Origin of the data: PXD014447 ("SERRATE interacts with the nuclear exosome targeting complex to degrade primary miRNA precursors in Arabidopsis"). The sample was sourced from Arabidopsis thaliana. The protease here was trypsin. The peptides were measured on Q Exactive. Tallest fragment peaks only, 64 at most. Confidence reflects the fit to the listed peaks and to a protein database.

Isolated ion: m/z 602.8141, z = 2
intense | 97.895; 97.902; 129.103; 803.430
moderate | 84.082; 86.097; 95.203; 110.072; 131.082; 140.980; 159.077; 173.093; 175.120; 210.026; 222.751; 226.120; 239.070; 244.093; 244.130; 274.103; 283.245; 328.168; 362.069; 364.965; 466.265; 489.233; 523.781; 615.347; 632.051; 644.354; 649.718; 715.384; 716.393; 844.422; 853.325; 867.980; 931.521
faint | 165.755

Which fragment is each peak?
175.12 y1 +R, 615.35 y5, 716.39 y6 +T, 803.43 y7 +S, 931.52 y8 +K, 466.27 y8^2+, 523.78 y9^2+ +D, 159.08 b2 +SA, 274.10 b3 +D, 489.23 b5 +KS, 131.08 a2, 84.08 imm. K-NH3, 86.10 imm. L/I

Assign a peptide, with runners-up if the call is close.
SADKSTPELTR
Confidence: 99%
Could also be: nothing close

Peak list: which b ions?
b2, b3 and b5.